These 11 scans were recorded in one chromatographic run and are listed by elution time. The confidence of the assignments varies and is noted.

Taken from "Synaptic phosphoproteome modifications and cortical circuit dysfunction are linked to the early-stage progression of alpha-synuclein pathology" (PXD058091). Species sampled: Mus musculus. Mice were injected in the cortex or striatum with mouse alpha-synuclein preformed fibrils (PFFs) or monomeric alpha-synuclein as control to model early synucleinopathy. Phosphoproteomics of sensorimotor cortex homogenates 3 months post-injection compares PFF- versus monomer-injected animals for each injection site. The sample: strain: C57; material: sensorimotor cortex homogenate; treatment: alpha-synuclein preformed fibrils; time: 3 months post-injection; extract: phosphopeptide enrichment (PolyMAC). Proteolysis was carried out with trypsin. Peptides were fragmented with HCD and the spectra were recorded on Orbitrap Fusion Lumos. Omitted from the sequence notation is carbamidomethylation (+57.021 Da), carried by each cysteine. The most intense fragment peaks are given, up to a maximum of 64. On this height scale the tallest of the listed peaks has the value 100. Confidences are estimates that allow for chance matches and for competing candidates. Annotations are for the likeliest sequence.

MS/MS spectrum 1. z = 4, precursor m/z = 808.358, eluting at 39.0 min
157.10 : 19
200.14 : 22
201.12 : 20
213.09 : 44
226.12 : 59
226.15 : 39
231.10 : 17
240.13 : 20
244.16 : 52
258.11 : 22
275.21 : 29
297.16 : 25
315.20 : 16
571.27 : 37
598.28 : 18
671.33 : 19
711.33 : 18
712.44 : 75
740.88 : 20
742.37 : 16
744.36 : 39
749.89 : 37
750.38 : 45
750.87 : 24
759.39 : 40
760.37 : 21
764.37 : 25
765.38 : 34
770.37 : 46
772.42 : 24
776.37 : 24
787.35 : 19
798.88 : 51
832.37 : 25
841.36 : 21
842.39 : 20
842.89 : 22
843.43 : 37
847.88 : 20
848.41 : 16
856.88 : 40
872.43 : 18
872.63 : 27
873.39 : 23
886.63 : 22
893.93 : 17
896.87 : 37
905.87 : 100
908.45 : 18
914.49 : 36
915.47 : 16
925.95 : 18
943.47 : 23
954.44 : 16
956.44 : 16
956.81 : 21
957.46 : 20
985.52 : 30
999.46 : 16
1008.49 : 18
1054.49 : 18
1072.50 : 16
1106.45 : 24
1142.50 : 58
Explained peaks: 275.21 y2 | 712.44 y6 | 798.88 y14 2+ | 842.39 y15 2+ | 1106.45 b11 | 297.16 b4-H2O | 842.89 y15 2+ isotope
Putative IDs: {"GGSLGCQTETDPDTQSPPY[Phospho]MGATSPPKDKK": "unlikely, 30%", "GGSLGCQTETDPDTQSPPYMGATS[Phospho]PPKDKK": "unlikely, 20%", "GGSLGCQTETDPDTQSPPYMGAT[Phospho]SPPKDKK": "unlikely, 5%"}
The fragments leave the site open.

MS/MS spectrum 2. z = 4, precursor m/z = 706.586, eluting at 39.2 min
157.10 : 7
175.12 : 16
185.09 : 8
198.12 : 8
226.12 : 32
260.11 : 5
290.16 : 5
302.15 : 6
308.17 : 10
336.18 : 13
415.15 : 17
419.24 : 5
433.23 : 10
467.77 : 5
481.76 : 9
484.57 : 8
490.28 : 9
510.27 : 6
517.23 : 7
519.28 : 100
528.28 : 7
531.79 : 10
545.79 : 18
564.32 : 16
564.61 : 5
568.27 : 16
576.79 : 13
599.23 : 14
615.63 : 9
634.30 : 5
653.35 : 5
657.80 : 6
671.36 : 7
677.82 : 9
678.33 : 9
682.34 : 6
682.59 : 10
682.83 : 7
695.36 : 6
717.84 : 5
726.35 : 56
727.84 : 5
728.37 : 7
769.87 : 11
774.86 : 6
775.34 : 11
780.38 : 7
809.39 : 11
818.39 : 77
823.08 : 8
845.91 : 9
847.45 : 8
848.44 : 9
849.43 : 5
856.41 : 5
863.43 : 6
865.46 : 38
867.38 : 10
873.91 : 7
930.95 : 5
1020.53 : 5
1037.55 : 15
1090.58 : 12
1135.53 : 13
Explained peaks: 175.12 y1 | 671.36 y5 | 336.18 y5 2+ | 1135.53 y9 | 568.27 y9 2+ | 775.34 y13 2+ | 517.23 y13 3+ | 867.38 y15 2+ | 308.17 b3 | 564.32 b5 | 865.46 b8 | 433.23 b8 2+ | 481.76 b9 2+ | 1090.58 b10 | 545.79 b10 2+ | 653.35 y5-H2O | 1037.55 y9-H3PO4 | 519.28 y9-H3PO4 2+ | 576.79 y10-H3PO4 2+ | 634.30 y11-H3PO4 2+ | 677.82 y12-H3PO4 2+ | 726.35 y13-H3PO4 2+ | 769.87 y14-H3PO4 2+ | 818.39 y15-H3PO4 2+ | 930.95 y17-H3PO4 2+ | 290.16 b3-H2O | 419.24 b4-NH3 | 847.45 b8-H2O | 848.44 b8-NH3 | 157.10 int PS-CO | 185.09 int PS | 198.12 int QP-CO | 226.12 int QP | 302.15 int PGF | 415.15 int PSDD | 599.23 int PSPSDD | 678.33 y12-H3PO4 2+ isotope
Putative IDs: {"GLHKQPGFPQPSPSDDPSLS[Phospho]PRQDR": "probable, 90%", "GLHKQPGFPQPSPSDDPS[Phospho]LSPRQDR": "unlikely, 10%"}
The fragments leave the site open.
Matched intensity: 78%; Bond coverage: 9 of 24; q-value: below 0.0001

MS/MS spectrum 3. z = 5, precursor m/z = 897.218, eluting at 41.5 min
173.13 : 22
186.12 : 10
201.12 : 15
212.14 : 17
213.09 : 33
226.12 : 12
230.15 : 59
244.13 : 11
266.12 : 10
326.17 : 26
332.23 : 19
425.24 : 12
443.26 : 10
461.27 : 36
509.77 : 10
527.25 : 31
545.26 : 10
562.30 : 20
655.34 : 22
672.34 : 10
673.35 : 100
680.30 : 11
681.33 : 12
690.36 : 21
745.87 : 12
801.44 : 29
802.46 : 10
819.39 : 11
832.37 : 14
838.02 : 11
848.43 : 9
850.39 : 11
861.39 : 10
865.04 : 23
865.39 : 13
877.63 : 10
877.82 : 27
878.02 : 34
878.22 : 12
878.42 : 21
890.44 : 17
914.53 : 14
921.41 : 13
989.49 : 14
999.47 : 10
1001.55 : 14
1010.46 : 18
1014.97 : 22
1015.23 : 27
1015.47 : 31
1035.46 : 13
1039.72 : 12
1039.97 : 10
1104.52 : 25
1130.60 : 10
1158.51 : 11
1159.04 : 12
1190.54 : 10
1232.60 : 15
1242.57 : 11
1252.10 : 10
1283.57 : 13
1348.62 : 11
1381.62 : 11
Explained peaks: 332.23 y3 | 461.27 y4 | 673.35 y6 | 801.44 y7 | 914.53 y8 | 1001.55 y9 | 1130.60 y10 | 201.12 b2 | 1035.46 b27 3+ | 443.26 y4-H2O | 655.34 y6-H2O | 681.33 y12-NH3 2+ | 1283.57 y23-H3PO4 2+ | 173.13 a2 | 877.63 precursor-H3PO4 5+ | 326.17 int PDL | 425.24 int PDLV | 527.25 int PDEGK | 562.30 int PDLVH | 690.36 int PDLVHQ | 877.82 precursor-H3PO4 5+ isotope | 878.02 precursor-H3PO4 5+ 2nd isotope | 878.22 precursor-H3PO4 5+ 3rd isotope
Putative IDs: {"VTKPDLVHQEAVDKEESYESSGEHES[Phospho]LTM[Oxidation]ESLKPDEGKK": "unlikely, 20%", "VTKPDLVHQEAVDKEES[Phospho]YESSGEHESLTM[Oxidation]ESLKPDEGKK": "unlikely, 20%", "VTKPDLVHQEAVDKEESYES[Phospho]SGEHESLTM[Oxidation]ESLKPDEGKK": "unlikely, 20%", "VTKPDLVHQEAVDKEESYESS[Phospho]GEHESLTM[Oxidation]ESLKPDEGKK": "unlikely, 15%"}
The fragments leave the site open.

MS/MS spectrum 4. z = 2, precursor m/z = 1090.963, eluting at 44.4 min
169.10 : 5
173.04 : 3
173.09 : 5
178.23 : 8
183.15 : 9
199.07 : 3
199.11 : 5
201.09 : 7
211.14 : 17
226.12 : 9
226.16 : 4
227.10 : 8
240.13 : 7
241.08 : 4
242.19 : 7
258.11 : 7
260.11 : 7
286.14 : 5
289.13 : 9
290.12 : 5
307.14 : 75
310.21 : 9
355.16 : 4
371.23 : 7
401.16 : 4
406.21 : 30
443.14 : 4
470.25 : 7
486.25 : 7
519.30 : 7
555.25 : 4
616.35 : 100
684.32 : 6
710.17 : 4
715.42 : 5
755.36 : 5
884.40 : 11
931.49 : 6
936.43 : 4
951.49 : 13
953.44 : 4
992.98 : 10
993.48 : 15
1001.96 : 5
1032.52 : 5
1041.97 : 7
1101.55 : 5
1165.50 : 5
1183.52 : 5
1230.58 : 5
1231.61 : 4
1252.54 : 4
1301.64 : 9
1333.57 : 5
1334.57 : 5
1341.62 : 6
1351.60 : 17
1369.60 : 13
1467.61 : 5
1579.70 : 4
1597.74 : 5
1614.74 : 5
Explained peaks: 307.14 y2 | 406.21 y3 | 519.30 y4 | 616.35 y5 | 715.42 y6 | 931.49 y8 | 242.19 b2 | 371.23 b3 | 486.25 b4 | 289.13 y2-H2O | 290.12 y2-NH3 | 1101.55 y10-H3PO4 | 1301.64 y12-H3PO4 | 684.32 b6-H3PO4 | 755.36 b7-H3PO4 | 884.40 b8-H3PO4 | 1041.97 precursor-H3PO4 2+ | 173.09 int EA-CO | 183.15 int PL-CO | 201.09 int EA | 211.14 int PL | 260.11 int VC | 310.21 int VPL | 470.25 int PLVC
Putative IDs: {"LKEDS[Phospho]EAES[Phospho]TESVPLVCK": "possible, 50%", "LKEDS[Phospho]EAEST[Phospho]ESVPLVCK": "possible, 40%", "LKEDS[Phospho]EAESTES[Phospho]VPLVCK": "unlikely, 10%"}
The fragments leave the site open.

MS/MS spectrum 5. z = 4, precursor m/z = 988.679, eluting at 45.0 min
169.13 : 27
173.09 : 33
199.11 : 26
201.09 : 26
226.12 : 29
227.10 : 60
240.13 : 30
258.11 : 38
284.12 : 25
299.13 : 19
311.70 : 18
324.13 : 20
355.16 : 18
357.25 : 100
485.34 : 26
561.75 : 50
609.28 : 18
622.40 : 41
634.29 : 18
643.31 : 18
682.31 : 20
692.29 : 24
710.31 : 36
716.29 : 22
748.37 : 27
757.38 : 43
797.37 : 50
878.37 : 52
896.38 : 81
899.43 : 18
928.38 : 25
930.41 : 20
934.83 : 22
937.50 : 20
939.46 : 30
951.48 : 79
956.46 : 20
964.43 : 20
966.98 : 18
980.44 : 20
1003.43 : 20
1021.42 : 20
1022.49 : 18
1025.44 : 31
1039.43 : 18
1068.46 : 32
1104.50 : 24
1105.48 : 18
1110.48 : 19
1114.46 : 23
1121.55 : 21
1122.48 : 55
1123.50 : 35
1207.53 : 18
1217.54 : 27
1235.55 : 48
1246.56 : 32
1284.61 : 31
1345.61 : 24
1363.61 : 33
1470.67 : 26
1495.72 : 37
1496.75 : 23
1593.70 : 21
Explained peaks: 357.25 y3 | 485.34 y4 | 622.40 y5 | 311.70 y5 2+ | 937.50 y8 | 710.31 b6 | 896.38 b8 | 1122.48 b10 | 1235.55 b11 | 1363.61 b12 | 682.31 b12 2+ | 1068.46 b19 2+ | 1121.55 y10-H3PO4 | 1284.61 y11-H3PO4 | 1470.67 y13-H3PO4 | 1003.43 y18-H3PO4 2+ | 240.13 b2-H2O | 692.29 b6-H2O | 878.37 b8-H2O | 1217.54 b11-H2O | 609.28 b11-H2O 2+ | 1345.61 b12-H2O | 1110.48 b20-NH3 2+ | 173.09 int AE-CO | 199.11 int PE-CO | 201.09 int AE | 226.12 int QP | 227.10 int PE | 284.12 int ADP | 716.29 int PMKEDD
Putative IDs: {"EKEDAHADPEIQPMKEDDGTFGEYS[Phospho]DAEDHKPLK": "probable, 85%"}
Matched intensity: 53%; Bond coverage: 10 of 33; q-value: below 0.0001

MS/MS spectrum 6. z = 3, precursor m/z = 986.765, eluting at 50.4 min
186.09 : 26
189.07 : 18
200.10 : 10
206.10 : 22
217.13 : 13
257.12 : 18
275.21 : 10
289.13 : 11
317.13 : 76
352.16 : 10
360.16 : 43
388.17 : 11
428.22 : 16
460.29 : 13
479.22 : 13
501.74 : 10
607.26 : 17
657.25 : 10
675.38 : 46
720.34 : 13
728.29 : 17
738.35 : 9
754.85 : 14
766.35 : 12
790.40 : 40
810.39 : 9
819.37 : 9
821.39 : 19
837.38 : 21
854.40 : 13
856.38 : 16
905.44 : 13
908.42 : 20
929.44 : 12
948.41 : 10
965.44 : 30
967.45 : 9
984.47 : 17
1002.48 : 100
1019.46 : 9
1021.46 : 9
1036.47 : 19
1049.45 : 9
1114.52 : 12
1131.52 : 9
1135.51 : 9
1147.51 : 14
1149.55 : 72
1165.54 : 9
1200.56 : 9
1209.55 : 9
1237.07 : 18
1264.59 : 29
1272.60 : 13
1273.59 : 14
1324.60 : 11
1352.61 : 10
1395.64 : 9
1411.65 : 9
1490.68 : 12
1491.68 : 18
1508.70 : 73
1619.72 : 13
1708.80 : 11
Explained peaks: 275.21 y2 | 460.29 y4 | 675.38 y6 | 790.40 y7 | 905.44 y8 | 1002.48 y9 | 501.74 y9 2+ | 1149.55 y10 | 1264.59 y11 | 1411.65 y12 | 1508.70 y13 | 754.85 y13 2+ | 854.40 y15 2+ | 189.07 b2 | 317.13 b3 | 388.17 b4 | 984.47 y9-H2O | 1490.68 y13-H2O | 1491.68 y13-NH3 | 1619.72 y14-NH3 | 1114.52 y20-H3PO4 2+ | 1237.07 y23-H3PO4 2+ | 1272.60 y24-H3PO4 2+ | 1352.61 b14-H3PO4 | 856.38 b17-H3PO4 2+ | 289.13 a3 | 186.09 int GQ | 200.10 int QA | 257.12 int GQA | 360.16 int PFD
Putative IDs: {"MGQAGSTIS[Phospho]NSHAQPFDFPDDSQNAKK": "possible, 45%", "MGQAGSTISNS[Phospho]HAQPFDFPDDSQNAKK": "unlikely, 35%", "MGQAGS[Phospho]TISNSHAQPFDFPDDSQNAKK": "unlikely, 10%", "MGQAGST[Phospho]ISNSHAQPFDFPDDSQNAKK": "unlikely, 5%"}
The fragments leave the site open.

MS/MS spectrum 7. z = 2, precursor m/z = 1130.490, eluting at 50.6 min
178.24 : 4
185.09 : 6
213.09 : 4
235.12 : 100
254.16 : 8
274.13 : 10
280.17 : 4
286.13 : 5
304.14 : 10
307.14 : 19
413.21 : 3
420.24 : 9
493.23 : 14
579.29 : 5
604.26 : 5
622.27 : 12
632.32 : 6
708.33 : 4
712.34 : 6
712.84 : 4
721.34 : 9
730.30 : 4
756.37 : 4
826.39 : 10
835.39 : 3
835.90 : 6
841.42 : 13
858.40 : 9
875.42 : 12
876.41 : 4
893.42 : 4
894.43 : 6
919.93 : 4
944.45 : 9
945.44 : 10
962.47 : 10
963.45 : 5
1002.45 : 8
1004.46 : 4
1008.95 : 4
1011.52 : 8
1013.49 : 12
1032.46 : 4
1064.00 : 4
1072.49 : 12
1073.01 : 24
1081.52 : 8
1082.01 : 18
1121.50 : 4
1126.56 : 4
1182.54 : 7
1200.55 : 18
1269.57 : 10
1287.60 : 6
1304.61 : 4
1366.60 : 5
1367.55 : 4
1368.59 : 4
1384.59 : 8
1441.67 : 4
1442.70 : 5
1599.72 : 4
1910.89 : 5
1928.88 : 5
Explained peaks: 307.14 y2 | 493.23 y3 | 622.27 y4 | 721.34 y5 | 858.40 y6 | 945.44 y7 | 1002.45 y8 | 1200.55 y10 | 1367.55 y11 | 235.12 b2 | 604.26 y4-H2O | 1182.54 y10-H2O | 1269.57 y11-H3PO4 | 304.14 b3-H2O | 875.42 b8-H2O | 962.47 b9-H3PO4 | 1304.61 b13-H3PO4 | 1384.59 b13-H2O | 1441.67 b14-H3PO4 | 835.39 b16-H3PO4 2+ | 1081.52 precursor-H3PO4 2+ | 1121.50 precursor-H2O 2+ | 185.09 int PS | 1082.01 precursor-H3PO4 2+ isotope
Putative IDs: {"HPSIETLDS[Phospho]PTGSHVEWCK": "confident, 98%"}
Matched intensity: 55%; Bond coverage: 10 of 18; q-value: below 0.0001

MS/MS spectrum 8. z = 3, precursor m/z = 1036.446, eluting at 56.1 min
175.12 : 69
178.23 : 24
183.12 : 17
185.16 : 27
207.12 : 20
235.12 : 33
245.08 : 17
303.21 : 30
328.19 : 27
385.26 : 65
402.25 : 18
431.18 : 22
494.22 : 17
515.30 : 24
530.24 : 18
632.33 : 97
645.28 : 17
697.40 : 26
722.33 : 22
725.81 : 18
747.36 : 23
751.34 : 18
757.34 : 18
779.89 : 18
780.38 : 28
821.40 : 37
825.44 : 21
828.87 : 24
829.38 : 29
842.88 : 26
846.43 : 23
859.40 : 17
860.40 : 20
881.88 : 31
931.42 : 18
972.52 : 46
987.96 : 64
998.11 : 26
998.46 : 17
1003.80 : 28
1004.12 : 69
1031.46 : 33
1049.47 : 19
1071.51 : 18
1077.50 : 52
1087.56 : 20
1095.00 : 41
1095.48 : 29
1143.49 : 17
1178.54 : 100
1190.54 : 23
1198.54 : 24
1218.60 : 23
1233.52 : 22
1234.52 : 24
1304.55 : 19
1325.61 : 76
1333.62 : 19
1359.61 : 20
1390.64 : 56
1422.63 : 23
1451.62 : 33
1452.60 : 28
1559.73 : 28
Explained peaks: 175.12 y1 | 402.25 y3 | 632.33 y5 | 747.36 y6 | 846.43 y7 | 1077.50 y9 | 1178.54 y10 | 1325.61 y11 | 1559.73 y13 | 1198.54 y19 2+ | 725.81 b13-H3PO4 2+ | 842.88 b15-H3PO4 2+ | 1304.55 b23-H3PO4 2+
Putative IDs: {"IS[Phospho]TASGDGRHYCYPHFTCAVDTENIR": "possible, 50%", "ISTAS[Phospho]GDGRHYCYPHFTCAVDTENIR": "unlikely, 25%", "IST[Phospho]ASGDGRHYCYPHFTCAVDTENIR": "unlikely, 15%"}
The fragments leave the site open.

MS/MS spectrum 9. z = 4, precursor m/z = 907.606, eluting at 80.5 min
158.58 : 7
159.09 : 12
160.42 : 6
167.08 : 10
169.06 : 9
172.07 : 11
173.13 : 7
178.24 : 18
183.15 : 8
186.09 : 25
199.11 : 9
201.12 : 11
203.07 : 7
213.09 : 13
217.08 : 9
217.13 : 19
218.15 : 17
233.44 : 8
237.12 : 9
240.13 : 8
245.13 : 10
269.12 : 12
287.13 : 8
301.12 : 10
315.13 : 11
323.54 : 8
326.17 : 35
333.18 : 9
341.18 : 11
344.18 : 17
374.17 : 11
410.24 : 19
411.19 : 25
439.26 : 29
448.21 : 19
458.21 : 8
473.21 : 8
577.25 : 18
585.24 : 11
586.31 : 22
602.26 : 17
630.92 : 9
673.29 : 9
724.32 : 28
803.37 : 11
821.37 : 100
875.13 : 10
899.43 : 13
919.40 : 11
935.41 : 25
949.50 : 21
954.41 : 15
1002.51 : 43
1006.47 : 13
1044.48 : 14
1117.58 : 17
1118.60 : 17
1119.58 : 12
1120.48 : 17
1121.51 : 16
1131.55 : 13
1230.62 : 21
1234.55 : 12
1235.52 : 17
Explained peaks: 218.15 y2 | 333.18 y3 | 448.21 y4 | 577.25 y5 | 724.32 y6 | 821.37 y7 | 411.19 y7 2+ | 935.41 y8 | 1120.48 y11 | 1234.55 y12 | 186.09 b2 | 287.13 b3 | 201.12 y2-NH3 | 169.06 b2-NH3 | 269.12 b3-H2O | 919.40 b8-H3PO4 | 301.12 int GNE | 315.13 int NEA | 374.17 int PFE | 473.21 int PFGGN | 602.26 int PFGGNE | 159.09 imm W
Putative IDs: {"GQTYAT[Phospho]EWSDDESGNPFGGNEANGGANPFEDDAK": "possible, 45%", "GQTYATEWS[Phospho]DDESGNPFGGNEANGGANPFEDDAK": "unlikely, 20%", "GQTYATEWSDDES[Phospho]GNPFGGNEANGGANPFEDDAK": "unlikely, 20%"}
The fragments leave the site open.

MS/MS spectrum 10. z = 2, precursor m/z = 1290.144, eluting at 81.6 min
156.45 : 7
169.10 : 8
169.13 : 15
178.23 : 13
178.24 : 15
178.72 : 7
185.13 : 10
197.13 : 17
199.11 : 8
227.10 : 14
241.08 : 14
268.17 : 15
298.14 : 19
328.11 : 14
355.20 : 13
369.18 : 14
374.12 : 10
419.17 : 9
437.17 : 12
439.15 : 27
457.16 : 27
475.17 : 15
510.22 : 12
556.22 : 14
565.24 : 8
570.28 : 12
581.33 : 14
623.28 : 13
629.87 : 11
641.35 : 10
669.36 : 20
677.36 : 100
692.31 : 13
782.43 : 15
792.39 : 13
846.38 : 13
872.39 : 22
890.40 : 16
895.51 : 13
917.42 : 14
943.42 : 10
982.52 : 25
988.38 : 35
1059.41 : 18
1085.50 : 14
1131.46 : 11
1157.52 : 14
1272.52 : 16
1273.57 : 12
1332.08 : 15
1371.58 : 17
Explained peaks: 623.28 y6 | 988.38 y9 | 1059.41 y10 | 1272.52 y13 | 1371.58 y14 | 185.13 b2 | 581.33 b6 | 982.52 b10 | 169.10 y2-H2O | 692.31 y7-H3PO4 | 890.40 y9-H3PO4 | 268.17 int PVA | 298.14 int AEP | 355.20 int PVAS | 437.17 int PDHS | 570.28 int PVASSQ
Putative IDs: {"LAEPVASSQVLIVAAAAPTS[Phospho]PDHSPA": "likely, 80%", "LAEPVASSQVLIVAAAAPTSPDHS[Phospho]PA": "unlikely, 5%"}
The fragments leave the site open.

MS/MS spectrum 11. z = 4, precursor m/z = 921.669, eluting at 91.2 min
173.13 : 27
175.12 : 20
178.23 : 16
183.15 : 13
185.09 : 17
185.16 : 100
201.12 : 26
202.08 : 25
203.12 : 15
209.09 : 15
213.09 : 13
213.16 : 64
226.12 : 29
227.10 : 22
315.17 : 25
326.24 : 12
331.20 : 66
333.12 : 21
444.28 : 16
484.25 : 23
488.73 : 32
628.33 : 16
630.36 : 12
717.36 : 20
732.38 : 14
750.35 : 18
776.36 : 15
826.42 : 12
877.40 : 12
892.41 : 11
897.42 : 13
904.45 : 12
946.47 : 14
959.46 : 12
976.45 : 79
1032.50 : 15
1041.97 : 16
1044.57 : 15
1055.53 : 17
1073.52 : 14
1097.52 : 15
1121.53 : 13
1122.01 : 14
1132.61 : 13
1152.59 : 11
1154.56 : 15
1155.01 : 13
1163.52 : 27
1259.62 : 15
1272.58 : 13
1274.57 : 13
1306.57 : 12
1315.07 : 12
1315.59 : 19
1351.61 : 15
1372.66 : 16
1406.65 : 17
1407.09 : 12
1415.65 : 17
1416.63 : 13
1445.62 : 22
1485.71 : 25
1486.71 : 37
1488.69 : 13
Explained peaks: 484.25 y4 | 750.35 y6 | 976.45 y8 | 488.73 y8 2+ | 213.16 b2 | 326.24 b3 | 1044.57 b10 | 1445.62 y13-H3PO4 | 1163.52 y21-H3PO4 2+ | 1315.07 y24-H3PO4 2+ | 185.16 a2 | 315.17 int LSN | 333.12 int SNM
Putative IDs: {"VILSNMVSISSEPFGHLVDDGDIS[Phospho]DPEEHHAEK": "likely, 75%", "VILSNMVSISS[Phospho]EPFGHLVDDGDISDPEEHHAEK": "unlikely, 5%"}
The fragments leave the site open.